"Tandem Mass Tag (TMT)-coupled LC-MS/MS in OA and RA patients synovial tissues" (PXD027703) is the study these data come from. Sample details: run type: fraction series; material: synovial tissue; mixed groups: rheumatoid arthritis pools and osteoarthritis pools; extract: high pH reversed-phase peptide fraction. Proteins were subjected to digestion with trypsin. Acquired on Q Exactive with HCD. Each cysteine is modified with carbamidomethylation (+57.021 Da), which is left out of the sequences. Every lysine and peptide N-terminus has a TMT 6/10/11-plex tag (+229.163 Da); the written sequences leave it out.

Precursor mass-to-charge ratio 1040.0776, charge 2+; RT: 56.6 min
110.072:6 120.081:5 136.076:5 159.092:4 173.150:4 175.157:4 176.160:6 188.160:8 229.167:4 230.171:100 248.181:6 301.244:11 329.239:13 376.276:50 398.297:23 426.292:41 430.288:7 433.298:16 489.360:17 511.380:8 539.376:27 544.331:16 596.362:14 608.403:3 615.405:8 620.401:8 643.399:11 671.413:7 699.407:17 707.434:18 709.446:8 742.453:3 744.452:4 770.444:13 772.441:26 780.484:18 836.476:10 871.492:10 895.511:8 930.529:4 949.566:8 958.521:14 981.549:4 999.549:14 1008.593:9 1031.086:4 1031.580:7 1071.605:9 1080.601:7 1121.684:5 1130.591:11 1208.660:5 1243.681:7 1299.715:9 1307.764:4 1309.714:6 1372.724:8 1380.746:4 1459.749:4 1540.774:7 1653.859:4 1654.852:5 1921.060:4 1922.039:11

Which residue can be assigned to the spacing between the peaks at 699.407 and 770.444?
The distance between the peaks is 71.037, which fits the residue mass of alanine (A), 71.037.

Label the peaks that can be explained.
376.276 -> y1, 489.360 -> y2, 620.401 -> y3, 707.434 -> y4, 836.476 -> y5, 949.566 -> y6, 1080.601 -> y7, 1208.660 -> y8, 1309.714 -> y9, 1380.746 -> y10, 1540.774 -> y11, 1653.859 -> y12, 426.292 -> b2, 539.376 -> b3, 699.407 -> b4, 770.444 -> b5, 871.492 -> b6, 999.549 -> b7, 1130.591 -> b8, 1243.681 -> b9, 1372.724 -> b10, 1459.749 -> b11, 981.549 -> b7-H2O, 398.297 -> a2, 511.380 -> a3, 671.413 -> a4, 742.453 -> a5, 230.171 -> whole tag, 1654.852 -> y12+i

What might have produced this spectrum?
PVICATQMLESMIK (0.99)